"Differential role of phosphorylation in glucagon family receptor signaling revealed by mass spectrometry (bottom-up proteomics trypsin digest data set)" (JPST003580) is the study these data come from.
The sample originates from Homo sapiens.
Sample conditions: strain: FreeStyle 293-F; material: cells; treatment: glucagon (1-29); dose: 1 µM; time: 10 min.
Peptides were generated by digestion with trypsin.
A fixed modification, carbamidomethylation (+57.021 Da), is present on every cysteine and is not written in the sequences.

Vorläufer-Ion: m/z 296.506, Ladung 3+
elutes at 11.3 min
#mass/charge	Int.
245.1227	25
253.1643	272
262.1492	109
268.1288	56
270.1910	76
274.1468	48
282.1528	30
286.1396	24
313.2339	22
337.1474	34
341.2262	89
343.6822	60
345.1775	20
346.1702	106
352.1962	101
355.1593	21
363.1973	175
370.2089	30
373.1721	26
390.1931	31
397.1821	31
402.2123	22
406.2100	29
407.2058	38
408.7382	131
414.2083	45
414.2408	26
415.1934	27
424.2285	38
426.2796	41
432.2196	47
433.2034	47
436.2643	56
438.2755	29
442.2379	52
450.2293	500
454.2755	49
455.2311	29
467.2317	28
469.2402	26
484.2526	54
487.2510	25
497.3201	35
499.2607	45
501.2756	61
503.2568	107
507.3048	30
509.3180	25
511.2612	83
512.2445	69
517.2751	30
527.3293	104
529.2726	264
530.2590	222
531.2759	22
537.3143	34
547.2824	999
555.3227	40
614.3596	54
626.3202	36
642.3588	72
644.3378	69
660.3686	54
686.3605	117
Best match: ALRPSTSR (99%)
Modified residues: none | Molecular formula: C36H66N14O12 | Bonds covered: 6 of 7 | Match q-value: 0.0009 | Source protein: Vimentin (VIM, P08670) | Protein positions: 43-50 | Taxon: Homo sapiens | Neutral mass: 886.496 Da | Residues whose order the peaks leave open: S7-R8
Matched peaks: {"y2-NH3": 245.1227, "y2": 262.1492, "internal PST-H2O": 268.1288, "internal LR": 270.1910, "y5^2": 274.1468, "internal PST": 286.1396, "a3": 313.2339, "b3": 341.2262, "y6-NH3^2": 343.6822, "y3-NH3": 346.1702, "y6^2": 352.1962, "y3": 363.1973, "internal PSTS": 373.1721, "y7^2": 408.7382, "y4-H2O": 432.2196, "y4-NH3": 433.2034, "b4": 438.2755, "internal RPST": 442.2379, "y4": 450.2293, "internal LRPS": 454.2755, "b5-H2O": 507.3048, "y5-H2O": 529.2726, "y5-NH3": 530.2590, "y5": 547.2824, "y6-NH3": 686.3605}